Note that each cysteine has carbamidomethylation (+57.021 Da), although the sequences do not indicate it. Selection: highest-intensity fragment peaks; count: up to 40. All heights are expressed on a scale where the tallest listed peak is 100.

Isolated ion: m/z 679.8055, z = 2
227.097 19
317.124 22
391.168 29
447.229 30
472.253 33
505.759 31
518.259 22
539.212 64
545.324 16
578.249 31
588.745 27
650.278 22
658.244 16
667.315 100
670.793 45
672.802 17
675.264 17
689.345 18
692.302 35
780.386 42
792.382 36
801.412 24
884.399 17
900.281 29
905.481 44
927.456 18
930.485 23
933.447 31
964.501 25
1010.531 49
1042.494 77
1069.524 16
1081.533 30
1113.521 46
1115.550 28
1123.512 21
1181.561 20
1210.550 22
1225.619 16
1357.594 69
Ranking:
#1 NMADFIKPEYM (confidence 99%)
Chemical formula: C61H91N13O18S2
Calculated monoisotopic mass: 1357.6046 Da
Share of listed intensity explained: 40%
Backbone bonds with an ion: 6 of 10
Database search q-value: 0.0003
Species: Periconia digitata
Observed mass: 1357.596 Da
Termini: one end was not made by the enzyme
Order not fixed by the main ion series: N1-M2, P8-M11
Fragment matches:
227.097 19 unassigned
317.124 22 b3
391.168 29 unassigned
447.229 30 unassigned
472.253 33 unassigned
505.759 31 unassigned
518.259 22 int(KPEY)
539.212 64 y4
545.324 16 unassigned
578.249 31 unassigned
588.745 27 unassigned
650.278 22 y5-NH3
658.244 16 unassigned
667.315 100 y5
670.793 45 precursor-H2O^2
672.802 17 unassigned
675.264 17 b6-NH3
689.345 18 unassigned
692.302 35 b6
780.386 42 y6
792.382 36 unassigned
801.412 24 unassigned
884.399 17 unassigned
900.281 29 unassigned
905.481 44 unassigned
927.456 18 y7
930.485 23 unassigned
933.447 31 unassigned
964.501 25 unassigned
1010.531 49 unassigned
1042.494 77 y8
1069.524 16 unassigned
1081.533 30 unassigned
1113.521 46 y9
1115.550 28 unassigned
1123.512 21 unassigned
1181.561 20 unassigned
1210.550 22 unassigned
1225.619 16 unassigned
1357.594 69 unassigned

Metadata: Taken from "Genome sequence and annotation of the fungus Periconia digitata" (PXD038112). The sample under study is from Periconia digitata. Proteomic data were generated to support genome annotation of the fungus Periconia digitata, grown in several liquid media. Mycelium proteins were extracted sequentially with different buffers and analysed by LC-MS/MS. Experimental condition: strain: Y3 (CNCM I-4278); material: mycelium. Cleavage enzyme: trypsin. Spectrometer: timsTOF Pro.